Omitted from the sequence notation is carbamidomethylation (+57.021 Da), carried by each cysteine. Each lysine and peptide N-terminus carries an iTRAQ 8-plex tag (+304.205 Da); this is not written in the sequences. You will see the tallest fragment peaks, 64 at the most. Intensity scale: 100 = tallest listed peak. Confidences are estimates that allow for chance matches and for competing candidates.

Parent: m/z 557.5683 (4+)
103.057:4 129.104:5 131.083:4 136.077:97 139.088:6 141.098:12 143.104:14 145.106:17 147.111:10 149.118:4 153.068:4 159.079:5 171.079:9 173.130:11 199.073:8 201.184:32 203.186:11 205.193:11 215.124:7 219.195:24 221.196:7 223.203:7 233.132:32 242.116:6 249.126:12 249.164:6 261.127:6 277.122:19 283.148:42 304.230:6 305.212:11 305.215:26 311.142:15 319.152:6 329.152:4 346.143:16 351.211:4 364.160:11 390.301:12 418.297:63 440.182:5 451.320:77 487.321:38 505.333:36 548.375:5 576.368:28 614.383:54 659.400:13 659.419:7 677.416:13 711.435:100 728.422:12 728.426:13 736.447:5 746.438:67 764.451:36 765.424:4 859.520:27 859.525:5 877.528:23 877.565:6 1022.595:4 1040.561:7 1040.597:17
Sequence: ISATSIYFESLPYK (confidence 99%)
Modifications: only the fixed ones
Elemental formula: C91[13C]14H163N21[15N]2O29
Monoisotopic mass: 2226.2397 Da
Bond coverage: 10 of 13
Annotation: 136.08 imm Y, 249.13 internal-FE-28, 261.13 internal-PY, 277.12 internal-FE, 283.15 internal-YF-28, 305.22 intact tag, 311.14 internal-YF, 390.30 a(1), 418.30 b(1), 440.18 internal-YFE, 451.32 y(1), 487.32 b(2)-18, 505.33 b(2), 548.38 a(3), 576.37 b(3), 614.38 y(2), 659.40 b(4)-18, 677.42 b(4), 711.44 y(3), 746.44 b(5)-18, 764.45 b(5), 859.52 b(6)-18, 877.53 b(6), 1022.60 b(7)-18, 1040.60 b(7)

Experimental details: The specimen is from Arachis hypogaea. The sample: run type: fraction series; material: shell; extract: high-pH reversed-phase peptide fraction; itraq channels: mixed treatment conditions. The protein sample was treated with trypsin for digestion. Instrument = TripleTOF 5600.